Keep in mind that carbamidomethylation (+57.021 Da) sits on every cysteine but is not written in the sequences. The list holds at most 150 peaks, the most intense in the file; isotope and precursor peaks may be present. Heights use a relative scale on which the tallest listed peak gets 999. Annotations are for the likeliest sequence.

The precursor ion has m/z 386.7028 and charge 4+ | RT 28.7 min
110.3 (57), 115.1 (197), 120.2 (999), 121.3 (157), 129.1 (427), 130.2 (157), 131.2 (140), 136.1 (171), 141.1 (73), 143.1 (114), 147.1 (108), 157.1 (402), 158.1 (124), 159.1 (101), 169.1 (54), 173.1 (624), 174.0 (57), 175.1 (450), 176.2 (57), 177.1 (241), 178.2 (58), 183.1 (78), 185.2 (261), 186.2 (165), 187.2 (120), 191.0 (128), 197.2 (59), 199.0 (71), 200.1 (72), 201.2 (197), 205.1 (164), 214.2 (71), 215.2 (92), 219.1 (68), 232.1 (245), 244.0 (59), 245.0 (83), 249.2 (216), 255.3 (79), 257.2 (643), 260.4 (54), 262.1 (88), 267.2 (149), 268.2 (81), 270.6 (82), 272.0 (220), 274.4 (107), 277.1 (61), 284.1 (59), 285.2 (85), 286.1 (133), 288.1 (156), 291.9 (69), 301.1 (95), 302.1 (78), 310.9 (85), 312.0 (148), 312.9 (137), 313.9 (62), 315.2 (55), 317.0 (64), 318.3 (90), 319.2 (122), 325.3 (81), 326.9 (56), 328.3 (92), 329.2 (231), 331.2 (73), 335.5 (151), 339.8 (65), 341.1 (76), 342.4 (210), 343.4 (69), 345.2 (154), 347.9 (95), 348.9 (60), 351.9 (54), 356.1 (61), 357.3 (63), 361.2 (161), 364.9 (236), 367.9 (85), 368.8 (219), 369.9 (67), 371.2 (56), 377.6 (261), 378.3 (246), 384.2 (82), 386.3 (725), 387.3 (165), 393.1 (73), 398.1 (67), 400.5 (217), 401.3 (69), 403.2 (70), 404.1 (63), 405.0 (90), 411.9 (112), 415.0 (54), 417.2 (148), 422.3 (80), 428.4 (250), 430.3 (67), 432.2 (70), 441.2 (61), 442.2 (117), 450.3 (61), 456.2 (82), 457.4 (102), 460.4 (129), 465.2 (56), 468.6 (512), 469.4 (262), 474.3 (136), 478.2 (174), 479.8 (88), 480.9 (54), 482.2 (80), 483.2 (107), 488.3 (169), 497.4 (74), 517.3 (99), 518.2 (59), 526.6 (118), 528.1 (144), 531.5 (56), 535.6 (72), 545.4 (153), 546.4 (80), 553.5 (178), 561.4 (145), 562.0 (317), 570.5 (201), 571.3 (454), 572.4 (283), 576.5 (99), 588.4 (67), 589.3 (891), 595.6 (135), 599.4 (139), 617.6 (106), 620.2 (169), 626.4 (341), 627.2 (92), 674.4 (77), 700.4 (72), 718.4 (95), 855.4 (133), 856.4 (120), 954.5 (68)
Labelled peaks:
| m/z | ion |
|---|---|
| 120.2 | imm(F) |
| 157.1 | y1-H2O |
| 173.1 | y3 2+ |
| 175.1 | y1 |
| 232.1 | y2 |
| 288.1 | b3-H2O |
| 345.2 | y3 or b7 2+ |
| 428.4 | y7 2+ |
| 474.3 | y4 |
| 570.5 | y10 2+ |
| 589.3 | y5 |
| 718.4 | y6 |
| 855.4 | y7 |
| 954.5 | y8 |
Rank 1: TGFVGKVHEDELGR
Estimated probability: 99%
Alternatives: none close
Chemical formula: C67H106N20O22; Bond coverage: 9 of 13; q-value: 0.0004; Taxon: Methylorubrum extorquens; Order not fixed by the main ion series: T1-V4, G5-K6

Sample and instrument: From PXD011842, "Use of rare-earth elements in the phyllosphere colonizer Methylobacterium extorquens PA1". This one is from Methylorubrum extorquens PA1. Enzyme: trypsin. MS/MS on Orbitrap Fusion, fragmentation by HCD. The fragment scans are low resolution (about ±0.5 m/z).